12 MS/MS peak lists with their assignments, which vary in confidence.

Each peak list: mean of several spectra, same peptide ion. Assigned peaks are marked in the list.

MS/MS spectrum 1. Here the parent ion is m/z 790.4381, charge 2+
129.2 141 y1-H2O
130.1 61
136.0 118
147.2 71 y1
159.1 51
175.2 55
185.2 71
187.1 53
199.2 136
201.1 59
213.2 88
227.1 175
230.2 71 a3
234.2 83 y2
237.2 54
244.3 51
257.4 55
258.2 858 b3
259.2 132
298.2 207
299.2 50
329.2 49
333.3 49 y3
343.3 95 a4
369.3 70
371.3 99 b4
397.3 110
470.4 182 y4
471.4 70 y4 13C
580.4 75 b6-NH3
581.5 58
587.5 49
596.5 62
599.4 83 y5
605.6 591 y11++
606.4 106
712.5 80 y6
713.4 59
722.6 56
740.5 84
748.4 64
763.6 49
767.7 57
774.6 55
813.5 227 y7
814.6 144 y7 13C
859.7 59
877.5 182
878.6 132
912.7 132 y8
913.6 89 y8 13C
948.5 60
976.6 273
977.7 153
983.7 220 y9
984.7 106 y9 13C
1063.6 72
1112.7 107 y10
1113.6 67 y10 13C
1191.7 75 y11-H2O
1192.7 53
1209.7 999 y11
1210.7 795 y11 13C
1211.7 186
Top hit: SGIIPEAVTLEHVSK (confidence 0.99)
Intensity explained: 61%
Order not fixed by the main ion series: S1-I3

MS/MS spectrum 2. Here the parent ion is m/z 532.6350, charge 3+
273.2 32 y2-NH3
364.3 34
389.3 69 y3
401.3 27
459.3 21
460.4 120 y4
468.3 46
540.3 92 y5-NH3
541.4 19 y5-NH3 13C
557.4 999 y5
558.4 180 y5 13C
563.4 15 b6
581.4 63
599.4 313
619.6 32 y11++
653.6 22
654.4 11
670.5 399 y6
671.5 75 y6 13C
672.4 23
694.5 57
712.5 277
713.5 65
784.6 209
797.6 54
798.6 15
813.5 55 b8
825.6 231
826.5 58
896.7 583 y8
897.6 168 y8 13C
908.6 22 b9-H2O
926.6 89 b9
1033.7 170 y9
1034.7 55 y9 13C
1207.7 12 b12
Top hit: TLGSGFHLLIPAVDR (confidence 0.99)
Intensity explained: 68%
Order not fixed by the main ion series: T1-S4, G5-F6, V13-R15

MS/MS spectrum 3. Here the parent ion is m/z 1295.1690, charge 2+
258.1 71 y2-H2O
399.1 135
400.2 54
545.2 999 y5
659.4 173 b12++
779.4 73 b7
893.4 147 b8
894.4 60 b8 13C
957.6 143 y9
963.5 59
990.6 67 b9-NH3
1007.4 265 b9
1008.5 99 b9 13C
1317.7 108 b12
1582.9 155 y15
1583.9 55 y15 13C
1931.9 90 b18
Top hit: VAWALTHNNPNVSVESVILPDGEK (confidence 0.90)
Intensity explained: 91%
Order not fixed by the main ion series: V1-H7, P10-V12, S13-E15, S16-I18, P20-K24

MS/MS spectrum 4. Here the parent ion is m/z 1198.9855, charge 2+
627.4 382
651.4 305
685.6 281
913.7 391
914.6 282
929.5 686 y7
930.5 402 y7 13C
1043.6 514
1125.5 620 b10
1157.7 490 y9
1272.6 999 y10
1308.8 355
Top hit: VHGDEDEEDVDDLDNEFNYK (confidence 0.90)
Intensity explained: 56%
Order not fixed by the main ion series: V1-V10, D12-L13, D14-K20

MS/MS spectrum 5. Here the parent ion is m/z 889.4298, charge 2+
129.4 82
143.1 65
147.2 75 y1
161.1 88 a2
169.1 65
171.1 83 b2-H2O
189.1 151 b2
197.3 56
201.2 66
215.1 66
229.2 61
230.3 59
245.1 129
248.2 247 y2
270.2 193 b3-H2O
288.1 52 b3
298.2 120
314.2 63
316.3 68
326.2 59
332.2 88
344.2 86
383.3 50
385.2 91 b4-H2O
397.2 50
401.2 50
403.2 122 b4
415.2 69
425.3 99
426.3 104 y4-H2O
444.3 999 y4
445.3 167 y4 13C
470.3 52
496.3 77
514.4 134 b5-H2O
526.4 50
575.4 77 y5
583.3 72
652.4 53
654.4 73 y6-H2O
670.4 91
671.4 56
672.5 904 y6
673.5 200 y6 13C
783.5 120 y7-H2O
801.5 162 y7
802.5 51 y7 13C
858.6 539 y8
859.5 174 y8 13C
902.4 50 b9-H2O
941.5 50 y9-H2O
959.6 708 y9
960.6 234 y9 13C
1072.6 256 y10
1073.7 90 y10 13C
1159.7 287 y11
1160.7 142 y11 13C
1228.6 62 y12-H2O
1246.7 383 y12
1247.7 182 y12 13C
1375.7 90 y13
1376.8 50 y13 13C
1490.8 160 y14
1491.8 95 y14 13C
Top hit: STVDESSLTGEPMPVTK (confidence 0.99)
Intensity explained: 80%
Order not fixed by the main ion series: S1-T2, P14-V15

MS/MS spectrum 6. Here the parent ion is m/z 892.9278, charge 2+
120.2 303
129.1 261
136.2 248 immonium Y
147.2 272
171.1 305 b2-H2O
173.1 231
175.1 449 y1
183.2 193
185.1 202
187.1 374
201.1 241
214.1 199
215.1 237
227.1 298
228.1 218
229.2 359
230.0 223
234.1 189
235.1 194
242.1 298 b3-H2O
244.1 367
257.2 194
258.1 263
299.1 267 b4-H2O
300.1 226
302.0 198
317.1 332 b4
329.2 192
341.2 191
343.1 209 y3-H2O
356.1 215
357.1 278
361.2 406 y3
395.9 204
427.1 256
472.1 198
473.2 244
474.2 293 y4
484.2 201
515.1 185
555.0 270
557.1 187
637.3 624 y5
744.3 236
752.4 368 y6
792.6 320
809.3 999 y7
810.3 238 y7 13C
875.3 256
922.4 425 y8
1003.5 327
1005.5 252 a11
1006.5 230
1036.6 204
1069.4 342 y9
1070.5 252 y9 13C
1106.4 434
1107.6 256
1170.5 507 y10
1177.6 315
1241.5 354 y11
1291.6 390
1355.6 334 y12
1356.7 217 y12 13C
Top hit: STAGLNATM(ox)IGDYLGER (confidence 0.99)
Intensity explained: 42%
Order not fixed by the main ion series: S1-G4, G15-E16

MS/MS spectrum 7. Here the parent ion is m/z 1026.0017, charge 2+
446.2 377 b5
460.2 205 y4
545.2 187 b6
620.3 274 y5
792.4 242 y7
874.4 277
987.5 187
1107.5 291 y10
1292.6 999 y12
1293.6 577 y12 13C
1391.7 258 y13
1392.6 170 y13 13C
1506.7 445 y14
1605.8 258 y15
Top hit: SGSTIVDVGQDEATAC(cam)SLLK (confidence 0.90)
Intensity explained: 90%
Order not fixed by the main ion series: S1-I5, G9-Q10, D11-A13, T14-A15, S17-K20

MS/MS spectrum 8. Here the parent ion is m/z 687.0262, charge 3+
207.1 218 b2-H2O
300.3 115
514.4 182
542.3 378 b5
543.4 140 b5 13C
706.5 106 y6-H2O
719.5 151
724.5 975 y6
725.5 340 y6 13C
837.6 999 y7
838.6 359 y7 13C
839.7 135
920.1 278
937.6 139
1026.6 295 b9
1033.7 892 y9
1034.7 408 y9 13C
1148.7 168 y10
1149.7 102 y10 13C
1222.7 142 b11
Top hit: SHM(ox)GLIQQDPVIFSTTIR (confidence 0.90)
Intensity explained: 85%
Order not fixed by the main ion series: S1-L5, I6-Q8, P10-V11, F13-R18

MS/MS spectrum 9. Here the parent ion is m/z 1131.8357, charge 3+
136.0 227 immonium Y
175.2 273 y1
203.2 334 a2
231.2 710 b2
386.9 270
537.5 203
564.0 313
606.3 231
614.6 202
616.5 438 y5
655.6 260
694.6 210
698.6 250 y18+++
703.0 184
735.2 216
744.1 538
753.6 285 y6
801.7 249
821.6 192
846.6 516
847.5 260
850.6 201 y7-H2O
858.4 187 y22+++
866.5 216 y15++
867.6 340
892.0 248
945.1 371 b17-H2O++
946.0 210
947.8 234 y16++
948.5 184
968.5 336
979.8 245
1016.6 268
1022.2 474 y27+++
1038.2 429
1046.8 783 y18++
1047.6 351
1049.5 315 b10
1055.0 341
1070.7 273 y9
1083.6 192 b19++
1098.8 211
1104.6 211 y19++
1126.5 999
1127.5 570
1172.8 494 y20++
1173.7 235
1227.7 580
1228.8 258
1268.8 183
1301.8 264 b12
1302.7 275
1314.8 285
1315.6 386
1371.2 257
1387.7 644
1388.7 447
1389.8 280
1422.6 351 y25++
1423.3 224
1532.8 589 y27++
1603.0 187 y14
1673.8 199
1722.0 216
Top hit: TEVGYSQGNIHDPTYEDVC(cam)TGTTN(deam)HNEVVR (confidence 0.50) or TEVGYSQ(deam)GNIHDPTYEDVC(cam)TGTTNHNEVVR (confidence 0.25) or TEVGYSQGN(deam)IHDPTYEDVC(cam)TGTTNHNEVVR (confidence 0.20)
Positional isomers that this scan does not fully resolve.

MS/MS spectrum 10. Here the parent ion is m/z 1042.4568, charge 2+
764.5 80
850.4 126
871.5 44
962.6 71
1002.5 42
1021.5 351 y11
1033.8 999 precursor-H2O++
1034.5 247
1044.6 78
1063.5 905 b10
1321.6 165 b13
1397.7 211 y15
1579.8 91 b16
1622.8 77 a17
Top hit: RPFGNDGFGDGSNNGSATGEK (confidence 0.60) or none of these (confidence 0.40)

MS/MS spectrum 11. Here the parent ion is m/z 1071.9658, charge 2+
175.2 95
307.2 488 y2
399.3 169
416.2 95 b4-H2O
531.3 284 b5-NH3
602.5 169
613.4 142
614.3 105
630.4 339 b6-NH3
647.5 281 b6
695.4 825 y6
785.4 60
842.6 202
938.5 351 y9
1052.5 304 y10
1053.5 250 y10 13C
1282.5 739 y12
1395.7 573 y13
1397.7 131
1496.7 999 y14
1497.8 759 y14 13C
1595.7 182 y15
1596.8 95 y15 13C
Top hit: TFGQNVTLDDNATAGDSEC(cam)K (confidence 0.90)
Intensity explained: 86%
Source protein: Chorismate mutase 2, cytosolic (CM2, B4FUP5)
Order not fixed by the main ion series: T1-N5, A12-A14, G15-E18, C19-K20

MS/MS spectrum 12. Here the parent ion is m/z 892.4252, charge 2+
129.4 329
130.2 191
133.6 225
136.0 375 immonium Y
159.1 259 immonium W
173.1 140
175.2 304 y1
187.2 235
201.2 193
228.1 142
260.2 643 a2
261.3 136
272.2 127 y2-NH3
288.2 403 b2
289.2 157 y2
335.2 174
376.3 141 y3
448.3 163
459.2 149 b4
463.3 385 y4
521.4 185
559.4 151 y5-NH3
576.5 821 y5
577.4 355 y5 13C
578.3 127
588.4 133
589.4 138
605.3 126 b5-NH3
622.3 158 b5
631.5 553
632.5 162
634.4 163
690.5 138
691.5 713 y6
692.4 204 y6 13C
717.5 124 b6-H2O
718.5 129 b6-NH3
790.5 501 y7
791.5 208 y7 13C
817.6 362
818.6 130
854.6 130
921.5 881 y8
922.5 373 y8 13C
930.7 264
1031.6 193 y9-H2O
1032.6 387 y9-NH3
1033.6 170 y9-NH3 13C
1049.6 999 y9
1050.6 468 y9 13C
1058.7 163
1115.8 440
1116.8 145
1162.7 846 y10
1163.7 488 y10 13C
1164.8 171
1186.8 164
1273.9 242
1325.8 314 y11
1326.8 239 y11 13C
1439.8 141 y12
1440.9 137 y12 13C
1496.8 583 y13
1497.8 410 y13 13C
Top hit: TWGNYLQMVDLSSNR (confidence 0.99)
Intensity explained: 69%
Order not fixed by the main ion series: T1-W2

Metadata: The sample comes from Zea mays. Fragmentation | HCD. Fragments were measured at unit resolution, so match them within 0.5 m/z.